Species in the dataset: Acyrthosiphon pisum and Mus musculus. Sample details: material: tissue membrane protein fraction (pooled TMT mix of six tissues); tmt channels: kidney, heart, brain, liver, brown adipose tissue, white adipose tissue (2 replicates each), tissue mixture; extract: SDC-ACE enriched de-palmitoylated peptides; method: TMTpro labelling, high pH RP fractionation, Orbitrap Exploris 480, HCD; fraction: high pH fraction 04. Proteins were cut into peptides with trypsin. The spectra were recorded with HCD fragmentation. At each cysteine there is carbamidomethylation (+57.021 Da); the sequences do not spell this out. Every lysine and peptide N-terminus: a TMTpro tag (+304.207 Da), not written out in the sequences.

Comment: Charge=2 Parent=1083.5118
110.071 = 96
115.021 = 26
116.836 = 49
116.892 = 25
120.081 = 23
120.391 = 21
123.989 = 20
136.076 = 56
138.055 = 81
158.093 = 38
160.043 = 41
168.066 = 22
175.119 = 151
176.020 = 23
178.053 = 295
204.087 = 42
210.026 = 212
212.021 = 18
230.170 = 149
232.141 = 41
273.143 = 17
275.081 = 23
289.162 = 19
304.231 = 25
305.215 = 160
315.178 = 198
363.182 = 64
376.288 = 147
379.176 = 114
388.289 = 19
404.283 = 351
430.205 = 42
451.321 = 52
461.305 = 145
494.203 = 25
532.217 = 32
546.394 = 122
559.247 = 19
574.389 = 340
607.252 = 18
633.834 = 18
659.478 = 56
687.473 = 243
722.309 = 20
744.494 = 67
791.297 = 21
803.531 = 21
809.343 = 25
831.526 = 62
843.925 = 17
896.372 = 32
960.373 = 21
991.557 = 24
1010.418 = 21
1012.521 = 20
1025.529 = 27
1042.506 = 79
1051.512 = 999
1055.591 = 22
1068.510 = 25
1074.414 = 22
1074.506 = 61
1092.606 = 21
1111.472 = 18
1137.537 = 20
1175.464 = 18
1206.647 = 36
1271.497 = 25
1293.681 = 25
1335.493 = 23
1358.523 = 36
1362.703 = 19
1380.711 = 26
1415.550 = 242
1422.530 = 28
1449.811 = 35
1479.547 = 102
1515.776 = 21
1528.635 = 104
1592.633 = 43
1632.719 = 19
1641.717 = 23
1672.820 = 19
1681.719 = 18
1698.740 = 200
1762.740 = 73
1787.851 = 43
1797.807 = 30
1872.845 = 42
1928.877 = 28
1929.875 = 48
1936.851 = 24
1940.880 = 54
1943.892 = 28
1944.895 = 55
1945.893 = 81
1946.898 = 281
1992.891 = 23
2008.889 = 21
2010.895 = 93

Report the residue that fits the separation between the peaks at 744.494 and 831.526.
The spacing of 87.032 matches serine (S), whose residue mass is 87.032.

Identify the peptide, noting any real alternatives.
VGLIGSCTNSSYEDM[+15.9949]GR - very strong, 99%

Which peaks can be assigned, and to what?
136.076 = Y immonium | 158.093 = y1-NH3 | 175.119 = y1 | 232.141 = y2 | 305.215 = tag ion | 315.178 = y3-CH4SO | 376.288 = a1 | 379.176 = y3 | 404.283 = b1 | 430.205 = y4-CH4SO | 461.305 = b2 | 494.203 = y4 | 546.394 = a3 | 559.247 = y5-CH4SO | 574.389 = b3 | 659.478 = a4 | 687.473 = b4 | 722.309 = y6-CH4SO | 744.494 = b5 | 803.531 = a6 | 809.343 = y7-CH4SO | 831.526 = b6 | 896.372 = y8-CH4SO | 960.373 = y8 | 991.557 = b7 | 1010.418 = y9-CH4SO | 1051.512 = precursor-CH4SO(2+) | 1074.414 = y9 | 1074.506 = precursor-H2O(2+) | 1092.606 = b8 | 1111.472 = y10-CH4SO | 1175.464 = y10 | 1206.647 = b9 | 1271.497 = y11-CH4SO | 1293.681 = b10 | 1335.493 = y11 | 1358.523 = y12-CH4SO | 1362.703 = b11-H2O | 1380.711 = b11 | 1415.550 = y13-CH4SO | 1422.530 = y12 | 1479.547 = y13 | 1528.635 = y14-CH4SO | 1592.633 = y14 | 1641.717 = y15-CH4SO | 1672.820 = b13 | 1698.740 = y16-CH4SO | 1762.740 = y16 | 1787.851 = b14